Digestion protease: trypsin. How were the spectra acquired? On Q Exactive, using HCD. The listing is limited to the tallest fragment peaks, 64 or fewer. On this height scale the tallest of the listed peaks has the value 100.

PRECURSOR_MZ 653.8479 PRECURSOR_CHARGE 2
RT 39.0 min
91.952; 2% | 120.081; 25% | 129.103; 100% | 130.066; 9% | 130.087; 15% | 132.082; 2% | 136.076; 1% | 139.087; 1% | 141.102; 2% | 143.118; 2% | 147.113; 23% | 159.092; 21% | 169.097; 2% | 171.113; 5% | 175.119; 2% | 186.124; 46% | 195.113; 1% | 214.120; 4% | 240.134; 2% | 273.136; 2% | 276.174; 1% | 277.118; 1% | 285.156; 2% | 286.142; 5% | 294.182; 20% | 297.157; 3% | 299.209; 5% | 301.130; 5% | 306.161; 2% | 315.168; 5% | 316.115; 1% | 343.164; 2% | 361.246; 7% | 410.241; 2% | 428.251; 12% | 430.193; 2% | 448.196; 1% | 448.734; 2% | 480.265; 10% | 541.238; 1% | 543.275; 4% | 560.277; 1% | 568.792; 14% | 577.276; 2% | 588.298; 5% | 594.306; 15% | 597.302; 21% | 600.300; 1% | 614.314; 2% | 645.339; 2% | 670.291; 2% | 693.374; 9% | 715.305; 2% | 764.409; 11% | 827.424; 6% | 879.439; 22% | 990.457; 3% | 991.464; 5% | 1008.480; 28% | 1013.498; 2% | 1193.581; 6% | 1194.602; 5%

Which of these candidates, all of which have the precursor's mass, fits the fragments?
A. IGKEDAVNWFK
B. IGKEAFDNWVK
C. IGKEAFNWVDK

Candidate A: IGKEDAVNWFK. Match counts for b and y ions: 17 for A, 9 for B and 9 for C.

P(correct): 99%
Peak annotations:
F immonium: 120.08
y1-18: 129.10
y1-17: 130.09
a2: 143.12
y1: 147.11
W immonium: 159.09
b2: 171.11
int(GK): 186.12
int(VN): 214.12
int(NW-28): 273.14
int(AVN): 285.16
int(DAV): 286.14
y2: 294.18
int(GKE-18): 297.16
b3: 299.21
int(NW): 301.13
int(GKE): 315.17
int(EDA): 316.12
b4-18: 410.24
b4: 428.25
int(GKED): 430.19
int(NWF): 448.20
y3: 480.27
b5: 543.28
y9-17^2: 560.28
y9^2: 568.79
y4-17: 577.28
y10-18^2: 588.30
y4: 594.31
y10^2: 597.30
b6: 614.31
y5: 693.37
y6: 764.41
b8: 827.42
y7: 879.44
y8-17: 991.46
y8: 1008.48
b9: 1013.50